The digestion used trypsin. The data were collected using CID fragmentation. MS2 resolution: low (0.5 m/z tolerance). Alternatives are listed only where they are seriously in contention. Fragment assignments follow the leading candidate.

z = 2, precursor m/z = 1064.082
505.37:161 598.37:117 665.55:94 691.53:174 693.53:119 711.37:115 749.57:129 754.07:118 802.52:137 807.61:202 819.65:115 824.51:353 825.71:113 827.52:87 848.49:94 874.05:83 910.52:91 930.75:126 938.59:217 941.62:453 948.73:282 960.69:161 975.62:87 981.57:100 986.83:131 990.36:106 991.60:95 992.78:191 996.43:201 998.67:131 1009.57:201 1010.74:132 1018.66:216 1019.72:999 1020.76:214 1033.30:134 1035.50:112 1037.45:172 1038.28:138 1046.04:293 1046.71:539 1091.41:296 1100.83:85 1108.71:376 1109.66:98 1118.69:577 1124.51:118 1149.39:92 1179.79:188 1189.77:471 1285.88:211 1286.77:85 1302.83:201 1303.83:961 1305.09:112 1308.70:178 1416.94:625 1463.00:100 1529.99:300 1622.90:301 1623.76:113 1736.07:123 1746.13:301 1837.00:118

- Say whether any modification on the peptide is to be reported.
  Yes, modified as follows: a heavy SILAC label on K3, a heavy SILAC label on K18 and a heavy SILAC label on K19.

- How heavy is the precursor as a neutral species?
  It is 2126.149 Da, since (m/z − 1.00728) × 2 gives that value.

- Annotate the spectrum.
  * 505.37 = y4+
* 598.37 = b5+
* 691.53 = y6+
* 693.53 = b6-H2O+
* 711.37 = b6+
* 802.52 = y7-NH3+
* 807.61 = b7-NH3+
* 819.65 = y7+
* 824.51 = b7+
* 938.59 = b8+
* 941.62 = y17++
* 948.73 = y8+
* 998.67 = y18++
* 1009.57 = b9+
* 1010.74 = b9+ isotope
* 1019.72 = y9+
* 1020.76 = y9+ isotope
* 1108.71 = b10+
* 1109.66 = b10+ isotope
* 1118.69 = y10+
* 1179.79 = b11+
* 1189.77 = y11+
* 1303.83 = y12+
* 1308.70 = b12+
* 1416.94 = y13+
* 1529.99 = y14+
* 1622.90 = b15+
* 1623.76 = b15+ isotope
* 1736.07 = b16+
* 1746.13 = y16+
* 1837.00 = b17+

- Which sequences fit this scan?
    MNK[+8.0142]TDLINAVAEQADLTK[+8.0142]K[+8.0142] (confidence 0.99)

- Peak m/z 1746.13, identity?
  m/z: 1746.13 | Ion: y16+ | Description: the last 16 residues (TDLINAVAEQADLTKK), charge 1+